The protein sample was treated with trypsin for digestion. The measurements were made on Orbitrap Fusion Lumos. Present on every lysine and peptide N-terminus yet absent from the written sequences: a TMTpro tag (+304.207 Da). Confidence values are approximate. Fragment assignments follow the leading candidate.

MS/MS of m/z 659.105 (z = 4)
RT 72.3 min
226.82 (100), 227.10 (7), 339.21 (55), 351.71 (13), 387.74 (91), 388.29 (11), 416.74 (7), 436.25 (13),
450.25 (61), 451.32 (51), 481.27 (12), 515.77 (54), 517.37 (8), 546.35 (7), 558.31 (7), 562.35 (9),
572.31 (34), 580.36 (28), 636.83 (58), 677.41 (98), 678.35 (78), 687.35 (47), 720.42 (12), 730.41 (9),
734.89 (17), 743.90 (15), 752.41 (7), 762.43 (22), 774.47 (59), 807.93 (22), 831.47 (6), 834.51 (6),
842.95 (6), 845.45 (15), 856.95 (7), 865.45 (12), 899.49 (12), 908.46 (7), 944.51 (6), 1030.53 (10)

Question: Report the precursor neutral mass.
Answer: It comes to 2632.391 Da, via (m/z − 1.00728) × 4.

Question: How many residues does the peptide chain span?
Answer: Its length is 17 residues.

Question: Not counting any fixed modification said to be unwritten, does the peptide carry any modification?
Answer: None.

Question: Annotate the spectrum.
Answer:
451.32,y1+
580.36,y2+
677.41,y3+
339.21,y3++
774.47,y4+
387.74,y4++
762.43,b4+
899.49,b5+
450.25,b5++
1030.53,b6+
515.77,b6++
572.31,b7++
636.83,b8++
687.35,b9++
743.90,b10++
807.93,b11++
562.35,y2-H2O+
678.35,b9-H2O++
734.89,b10-H2O++
227.10,int PE

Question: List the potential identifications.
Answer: TVQEHMIETLQNMPPEK
Posterior probability: 99%

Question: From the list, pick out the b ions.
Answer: b4, b5, b6, b7, b8, b9, b10 and b11.

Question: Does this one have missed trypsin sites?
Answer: None present.